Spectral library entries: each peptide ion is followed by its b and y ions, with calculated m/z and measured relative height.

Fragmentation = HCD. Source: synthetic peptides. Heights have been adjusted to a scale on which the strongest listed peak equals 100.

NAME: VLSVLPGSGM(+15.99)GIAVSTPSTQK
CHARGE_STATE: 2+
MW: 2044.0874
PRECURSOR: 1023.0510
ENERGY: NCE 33
147.1128/18.2 (y1);
213.1598/60.9 (b2);
275.1714/12.3 (y2);
300.1918/100.0 (b3);
399.2602/42.6 (b4);
560.3038/84.0 (y5);
661.3515/26.9 (y6);
748.3835/48.1 (y7);
767.3825/77.5 (y16 2+);
847.4520/27.0 (y8);
918.4891/42.6 (y9);
1088.5946/17.7 (y11);
1533.7577/70.6 (y16)
$$$$

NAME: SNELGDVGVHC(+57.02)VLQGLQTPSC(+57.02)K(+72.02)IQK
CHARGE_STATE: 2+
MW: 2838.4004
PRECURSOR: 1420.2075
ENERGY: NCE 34
202.0822/73.9 (b2);
275.1714/34.6 (y2);
331.1248/100.0 (b3);
388.2554/56.6 (y3);
588.3715/38.9 (y4);
1008.4745/64.2 (b10);
1331.6987/40.7 (y11)
$$$$

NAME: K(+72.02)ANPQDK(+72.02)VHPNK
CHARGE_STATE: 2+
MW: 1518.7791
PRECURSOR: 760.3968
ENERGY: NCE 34
147.1128/39.3 (y1);
261.1557/16.8 (y2);
272.1605/70.7 (b2);
358.2085/79.9 (y3);
386.2034/91.5 (b3);
495.2674/22.8 (y4);
567.7988/19.3 (y9 2+);
794.4519/14.8 (y6);
909.4789/13.3 (y7);
1037.5375/13.8 (y8);
1134.5902/100.0 (y9);
1248.6332/10.0 (y10)
$$$$

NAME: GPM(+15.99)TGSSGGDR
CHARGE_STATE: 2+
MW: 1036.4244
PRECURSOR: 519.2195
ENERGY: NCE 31
155.0815/30.2 (b2);
175.1190/28.1 (y1);
290.1459/1.4 (y2);
302.1169/10.2 (b3);
318.1408/2.0 (y7 2+);
347.1674/1.7 (y3);
403.1646/7.9 (b4);
404.1888/5.9 (y4);
442.1823/0.7 (y9 2+);
460.1860/4.1 (b5);
490.7087/21.3 (y10 2+);
491.2209/27.1 (y5);
547.2181/1.2 (b6);
578.2529/27.2 (y6);
635.2744/81.2 (y7);
736.3220/100.0 (y8);
863.3199/1.9 (b10);
883.3574/15.1 (y9)
$$$$

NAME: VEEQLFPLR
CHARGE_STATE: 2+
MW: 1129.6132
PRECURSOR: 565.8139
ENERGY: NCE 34
175.1190/41.3 (y1);
229.1183/62.0 (b2);
266.6657/1.3 (y4 2+);
288.2030/29.4 (y2);
358.1609/10.9 (b3);
385.2558/94.2 (y3);
451.7584/1.2 (y7 2+);
486.2195/6.1 (b4);
532.3242/94.8 (y4);
599.3035/2.1 (b5);
645.4083/69.4 (y5);
773.4669/49.2 (y6);
902.5094/100.0 (y7);
1031.5520/35.3 (y8)
$$$$

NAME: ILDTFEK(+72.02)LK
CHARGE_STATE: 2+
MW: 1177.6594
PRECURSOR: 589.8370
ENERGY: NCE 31
147.1128/5.3 (y1);
227.1754/33.7 (b2);
260.1969/5.9 (y2);
342.2024/11.3 (b3);
368.7156/0.3 (y5 2+);
419.2395/0.8 (y6 2+);
443.2500/4.9 (b4);
460.3130/15.7 (y3);
476.7529/0.1 (y7 2+);
533.2950/0.8 (y8 2+);
589.3555/29.4 (y4);
590.3184/24.8 (b5);
719.3610/0.1 (b6);
736.4240/17.0 (y5);
837.4716/26.2 (y6);
919.4771/1.1 (b7);
952.4986/100.0 (y7);
1065.5826/27.8 (y8)
$$$$

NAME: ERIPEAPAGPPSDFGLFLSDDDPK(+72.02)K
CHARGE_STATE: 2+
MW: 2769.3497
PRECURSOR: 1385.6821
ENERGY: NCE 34
147.1128/3.9 (y1);
286.1510/10.9 (b2);
347.2289/15.0 (y2);
399.2350/5.9 (b3);
444.2816/100.0 (y3);
559.3086/11.5 (y4);
625.3304/16.2 (b5);
674.3356/9.9 (y5);
696.3675/13.3 (b6);
789.3625/6.2 (y6);
864.4574/7.0 (b8);
876.3945/9.5 (y7);
921.4789/13.8 (b9);
989.4756/6.4 (y18 2+);
989.4786/6.4 (y8);
1018.5316/4.7 (b10);
1136.5470/9.6 (y9);
1317.6433/20.2 (b13);
1521.7333/4.8 (b15)
$$$$

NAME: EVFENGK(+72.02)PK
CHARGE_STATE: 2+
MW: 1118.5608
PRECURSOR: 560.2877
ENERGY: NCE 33
147.1128/100.0 (y1);
229.1183/61.7 (b2);
244.1656/97.0 (y2);
376.1867/11.3 (b3);
444.2816/12.6 (y3);
487.2349/30.6 (b8 2+);
501.3031/31.1 (y4);
615.3461/89.7 (y5);
744.3887/57.0 (y6);
876.4098/72.2 (b7);
891.4570/92.9 (y7);
973.4625/10.2 (b8)
$$$$

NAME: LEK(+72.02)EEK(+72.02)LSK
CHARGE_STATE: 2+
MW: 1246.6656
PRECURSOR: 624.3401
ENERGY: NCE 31
147.1128/100.0 (y1);
234.1448/33.0 (y2);
243.1339/35.9 (b2);
347.2289/23.4 (y3);
443.2500/19.9 (b3);
503.2768/63.6 (y7 2+);
547.3450/10.3 (y4);
567.7981/11.2 (y8 2+);
572.2926/8.7 (b4);
676.3876/24.1 (y5);
701.3352/4.9 (b5);
805.4302/72.1 (y6);
1005.5463/71.2 (y7);
1134.5889/19.8 (y8)
$$$$

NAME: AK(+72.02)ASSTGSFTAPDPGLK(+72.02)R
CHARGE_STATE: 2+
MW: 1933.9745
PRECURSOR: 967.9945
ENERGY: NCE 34
175.1190/33.3 (y1);
272.1605/26.5 (b2);
343.1976/14.7 (b3);
642.3933/100.0 (y5);
854.4730/13.8 (y7);
925.5101/4.5 (y8);
1026.5579/6.7 (y9);
1173.6262/4.6 (y10);
1317.6797/4.2 (y12);
1418.7274/4.4 (y13)
$$$$

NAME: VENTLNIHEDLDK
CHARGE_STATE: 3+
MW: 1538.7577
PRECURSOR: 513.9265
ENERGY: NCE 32
147.1128/50.7 (y1);
229.1183/100.0 (b2);
262.1397/39.8 (y2);
343.1612/16.5 (b3);
375.2238/15.1 (y3);
378.6798/6.8 (y6 2+);
435.2218/2.2 (y7 2+);
444.2089/6.0 (b4);
490.2508/11.8 (y4);
492.2433/14.2 (y8 2+);
548.7853/16.6 (y9 2+);
557.2930/5.6 (b5);
599.3091/15.1 (y10 2+);
619.2933/17.0 (y5);
656.3306/42.0 (y11 2+);
697.3333/0.7 (b12 2+);
720.8519/12.7 (y12 2+);
756.3522/50.1 (y6);
784.4199/2.4 (b7);
869.4363/24.3 (y7);
983.4792/49.0 (y8);
1050.5215/0.5 (b9);
1096.5634/15.2 (y9);
1165.5483/3.5 (b10);
1197.6110/5.7 (y10)
$$$$

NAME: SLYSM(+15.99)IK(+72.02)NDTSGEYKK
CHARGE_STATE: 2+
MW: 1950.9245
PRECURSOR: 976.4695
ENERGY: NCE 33
147.1128/19.0 (y1);
201.1234/50.8 (b2);
275.2078/23.2 (y2);
364.1867/26.4 (b3);
438.2711/34.7 (y3);
451.2187/7.4 (b4);
598.2542/15.1 (b5);
621.3041/7.7 (y10 2+);
624.3351/20.4 (y5);
677.8461/7.1 (y11 2+);
711.3672/28.5 (y6);
794.8798/10.7 (y13 2+);
812.4149/52.6 (y7);
876.4114/8.8 (y14 2+);
911.4543/7.7 (b7);
927.4418/29.4 (y8);
1041.4847/100.0 (y9);
1241.6008/99.4 (y10);
1354.6849/41.6 (y11);
1501.7203/8.9 (y12);
1588.7523/10.2 (y13)
$$$$